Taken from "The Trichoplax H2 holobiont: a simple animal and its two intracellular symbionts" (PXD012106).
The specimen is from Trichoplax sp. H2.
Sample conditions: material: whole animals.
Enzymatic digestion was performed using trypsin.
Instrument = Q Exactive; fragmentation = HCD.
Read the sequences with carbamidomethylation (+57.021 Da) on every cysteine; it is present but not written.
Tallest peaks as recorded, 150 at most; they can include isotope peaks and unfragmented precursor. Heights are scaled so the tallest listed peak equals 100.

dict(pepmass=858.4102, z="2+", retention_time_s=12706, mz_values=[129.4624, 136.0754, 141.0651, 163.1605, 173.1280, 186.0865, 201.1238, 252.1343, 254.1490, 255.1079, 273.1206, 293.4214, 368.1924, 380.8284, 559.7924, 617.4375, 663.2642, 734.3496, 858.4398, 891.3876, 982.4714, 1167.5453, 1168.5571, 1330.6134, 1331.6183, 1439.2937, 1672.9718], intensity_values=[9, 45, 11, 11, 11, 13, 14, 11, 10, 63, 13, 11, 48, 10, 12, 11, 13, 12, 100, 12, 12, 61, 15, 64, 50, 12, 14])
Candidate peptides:
1. GGASIYGQTFEDELTK	90%
Modified residues: none; Precursor error: +0.5 ppm; Matched intensity: 63%; Backbone bonds with an ion: 6 of 15; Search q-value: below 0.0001; Protein: Peptidyl-prolyl cis-trans isomerase (TRIADDRAFT_53271, B3RNS6)
Interpreted peaks: [(1167.5453, "y10"), (1330.6134, "y11"), (186.0865, "b3"), (273.1206, "b4"), (734.3496, "b8"), (982.4714, "b10"), (255.1079, "b4-18"), (368.1924, "b5-18"), (173.1280, "SI-28 internal"), (201.1238, "SI internal"), (136.0754, "imm(Y)"), (1168.5571, "y10 iso1"), (1331.6183, "y11 iso1")]